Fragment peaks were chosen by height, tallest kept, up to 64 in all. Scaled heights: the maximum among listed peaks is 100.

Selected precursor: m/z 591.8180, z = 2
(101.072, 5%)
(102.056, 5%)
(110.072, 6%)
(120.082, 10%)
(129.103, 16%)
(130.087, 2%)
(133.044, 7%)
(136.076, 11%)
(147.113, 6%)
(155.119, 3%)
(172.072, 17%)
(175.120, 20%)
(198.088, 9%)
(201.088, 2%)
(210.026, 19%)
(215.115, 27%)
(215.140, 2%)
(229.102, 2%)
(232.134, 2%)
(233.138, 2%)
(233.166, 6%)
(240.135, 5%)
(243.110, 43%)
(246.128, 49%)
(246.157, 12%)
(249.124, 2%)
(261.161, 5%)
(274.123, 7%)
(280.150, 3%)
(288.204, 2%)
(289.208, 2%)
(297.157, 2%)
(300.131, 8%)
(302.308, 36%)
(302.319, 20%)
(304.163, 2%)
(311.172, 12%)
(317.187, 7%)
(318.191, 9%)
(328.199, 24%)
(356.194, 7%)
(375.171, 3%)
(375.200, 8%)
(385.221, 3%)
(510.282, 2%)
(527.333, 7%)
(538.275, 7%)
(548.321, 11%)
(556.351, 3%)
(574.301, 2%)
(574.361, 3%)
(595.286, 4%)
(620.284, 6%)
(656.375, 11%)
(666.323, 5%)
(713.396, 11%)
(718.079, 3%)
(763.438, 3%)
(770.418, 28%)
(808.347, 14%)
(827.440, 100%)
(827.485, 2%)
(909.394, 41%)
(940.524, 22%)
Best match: GGGALGGGPALAER
How sure: confident
PTMs: none
Molecular formula: C49H83N17O17
Calculated monoisotopic mass: 1181.6153 Da
Cleavages seen: 9 of 13
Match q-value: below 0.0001
Neutral mass: 1181.621 Da
Stretches of unproven order: P9-L11
Interpreted peaks: E immonium at 102.056, b3 at 172.072, y1 at 175.120, a4 at 215.115, b4 at 243.110, y2 at 304.163, a5 at 328.199, b5 at 356.194, y3 at 375.200, y6 at 656.375, y7 at 713.396, y8 at 770.418, y9 at 827.440, y10 at 940.524

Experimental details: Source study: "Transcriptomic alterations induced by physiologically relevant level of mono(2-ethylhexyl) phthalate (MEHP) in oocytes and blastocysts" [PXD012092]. This one is from Bos taurus. The study tests whether a physiologically relevant residual level of MEHP (20 nM) during in vitro maturation of bovine oocytes alters the oocytes and the blastocysts derived from them. The oocytes were matured with or without MEHP for 22 h, and a feasibility proteomic comparison was made on pools of 200 mature oocytes per group (control and MEHP). Experimental condition: material: in vitro matured oocytes (pool of 200). The peptides result from digestion with trypsin. Instrument = Q Exactive.